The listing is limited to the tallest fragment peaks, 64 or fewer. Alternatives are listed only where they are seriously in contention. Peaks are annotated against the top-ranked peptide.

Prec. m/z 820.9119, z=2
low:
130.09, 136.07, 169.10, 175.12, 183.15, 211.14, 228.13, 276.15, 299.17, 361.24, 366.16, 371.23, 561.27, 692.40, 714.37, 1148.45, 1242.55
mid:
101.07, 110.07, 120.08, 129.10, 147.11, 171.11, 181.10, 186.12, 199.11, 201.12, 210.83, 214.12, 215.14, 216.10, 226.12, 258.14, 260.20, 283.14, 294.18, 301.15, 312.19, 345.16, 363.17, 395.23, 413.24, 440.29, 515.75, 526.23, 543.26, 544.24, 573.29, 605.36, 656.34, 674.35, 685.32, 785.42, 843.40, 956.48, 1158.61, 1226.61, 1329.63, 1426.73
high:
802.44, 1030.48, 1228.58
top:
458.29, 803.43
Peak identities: y1 (147.11), y2 (276.15), y5 (573.29), y10 (1030.48), y10++ (515.75), y12 (1228.58), y13 (1329.63), b2 (199.11), b3 (312.19), b4 (413.24), y1-H2O (129.10), y1-NH3 (130.09), y2-H2O (258.14), b2-H2O (181.10), b3-H2O (294.18), b4-H2O (395.23), a2 (171.11)
Best hit: TPITPTPAASMPAEEK
Certainty: highly likely
Elemental formula: C71H117N17O25S; Theoretical neutral mass: 1639.8127 Da; Precursor mass error: -2.1 ppm; Explained intensity: 29%; Bond coverage: 7 of 15; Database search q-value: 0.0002; Observed mass: 1639.809 Da; Order taken from the database: T1-P2, P5-T6, P7-M11, P12-E14

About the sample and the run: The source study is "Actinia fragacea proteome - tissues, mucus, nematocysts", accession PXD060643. The sample was sourced from Actinia fragacea. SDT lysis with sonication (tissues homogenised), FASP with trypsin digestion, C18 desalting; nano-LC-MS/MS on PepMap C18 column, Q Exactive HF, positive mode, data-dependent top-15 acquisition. Peptides were generated by digestion with trypsin. Spectra were acquired on Q Exactive HF.